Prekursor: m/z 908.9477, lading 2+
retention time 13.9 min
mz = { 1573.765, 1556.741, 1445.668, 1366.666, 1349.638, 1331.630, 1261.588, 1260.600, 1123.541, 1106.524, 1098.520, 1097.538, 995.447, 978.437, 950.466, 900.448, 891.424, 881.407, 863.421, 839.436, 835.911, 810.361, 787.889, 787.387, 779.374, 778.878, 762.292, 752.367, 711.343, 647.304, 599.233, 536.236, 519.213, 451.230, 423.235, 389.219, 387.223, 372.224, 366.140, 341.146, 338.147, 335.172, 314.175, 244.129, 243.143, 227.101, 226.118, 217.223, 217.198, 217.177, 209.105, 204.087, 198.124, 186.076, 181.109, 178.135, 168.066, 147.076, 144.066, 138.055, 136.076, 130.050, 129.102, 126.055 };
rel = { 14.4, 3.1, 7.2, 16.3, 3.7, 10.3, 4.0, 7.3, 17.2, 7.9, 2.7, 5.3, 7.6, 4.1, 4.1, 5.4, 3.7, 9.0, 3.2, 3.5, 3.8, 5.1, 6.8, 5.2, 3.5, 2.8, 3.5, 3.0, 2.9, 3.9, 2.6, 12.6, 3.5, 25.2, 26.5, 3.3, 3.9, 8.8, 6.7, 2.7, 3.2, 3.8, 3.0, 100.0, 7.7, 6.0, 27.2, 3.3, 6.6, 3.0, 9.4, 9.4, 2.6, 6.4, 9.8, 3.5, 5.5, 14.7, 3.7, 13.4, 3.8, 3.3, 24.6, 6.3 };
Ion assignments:
y2: 244.13
y2-H2O: 226.12
a4: 423.24
b4: 451.23
y11: 1366.67
y1: 147.08
b13: 1573.77
b11: 1331.63
internal AH-CO: 181.11
internal AH: 209.11
y3: 372.22
b10: 1260.60
b12: 1445.67
y13++: 787.89
y2-NH3: 227.10
b9: 1097.54
b13++: 787.39
b8-H2O: 950.47
internal PYKEE: 647.30
Imm-Y: 136.08
b14++: 835.91
y11-NH3: 1349.64
y13-NH3++: 779.37
b7: 839.44
y1-NH3: 130.05
internal PYK: 389.22
internal EAH: 338.15
b13-NH3: 1556.74
y12++: 752.37
b3: 314.18
b6: 711.34
b13-NH3++: 778.88
Plausible peptides:
  IEAHPYKEEYANKPQ (99%)
Modified residues: none; Formula: C82H121N21O26; Calculated monoisotopic mass: 1815.8792 Da; Error: +0.9 ppm; Explained intensity: 63%; Backbone bonds with an ion: 11 of 14

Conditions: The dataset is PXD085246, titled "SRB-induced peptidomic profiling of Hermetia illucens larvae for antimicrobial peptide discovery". Source organism: Hermetia illucens. Experimental condition: material: whole larvae; time: fifth-instar larvae, 24 h after challenge; treatment: untreated control; extract: 8 M urea lysate, ultrafiltration filtrate (peptides). Measurement was carried out with no protease digestion. Instrument: Q Exactive HF-X; fragmentation: HCD.